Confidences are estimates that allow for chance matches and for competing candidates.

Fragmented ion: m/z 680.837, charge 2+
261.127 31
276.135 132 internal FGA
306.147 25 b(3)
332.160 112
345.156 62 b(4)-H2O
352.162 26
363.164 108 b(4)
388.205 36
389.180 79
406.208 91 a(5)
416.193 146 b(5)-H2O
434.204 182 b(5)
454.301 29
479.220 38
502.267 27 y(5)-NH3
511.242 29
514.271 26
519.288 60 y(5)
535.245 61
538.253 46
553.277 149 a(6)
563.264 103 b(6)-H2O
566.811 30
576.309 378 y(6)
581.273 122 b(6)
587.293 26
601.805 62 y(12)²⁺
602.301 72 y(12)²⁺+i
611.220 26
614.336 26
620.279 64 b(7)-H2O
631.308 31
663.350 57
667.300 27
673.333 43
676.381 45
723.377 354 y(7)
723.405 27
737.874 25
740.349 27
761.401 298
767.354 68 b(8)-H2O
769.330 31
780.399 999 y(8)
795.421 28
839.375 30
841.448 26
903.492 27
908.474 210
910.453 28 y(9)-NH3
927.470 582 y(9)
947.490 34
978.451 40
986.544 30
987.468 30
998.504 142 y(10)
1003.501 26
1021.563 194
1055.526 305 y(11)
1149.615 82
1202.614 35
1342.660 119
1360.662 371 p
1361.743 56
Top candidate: TGFGAFGFGSSGIR
Reliability: 99%
Modified residues: none; Elemental formula: C62H89N17O18; Matched intensity: 68%; Bonds covered: 8 of 13; Species: Mus musculus; Neutral mass: 1359.659 Da; Order not fixed by the main ion series: T1-G2, S10-R14

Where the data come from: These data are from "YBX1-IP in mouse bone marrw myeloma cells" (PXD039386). Origin (species): Mus musculus. Proteins interacting with YBX1 were immunoprecipitated from total lysate of mouse bone marrow myeloma cells using a YBX1 antibody and identified by mass spectrometry. The sample: material: bone marrow myeloma cells; treatment: immunoprecipitation with anti-YBX1 antibody; extract: YBX1 immunoprecipitate, in-gel trypsin digest. Proteins were proteolysed with trypsin. MS2 spectra: CID, acquired on Q Exactive HF.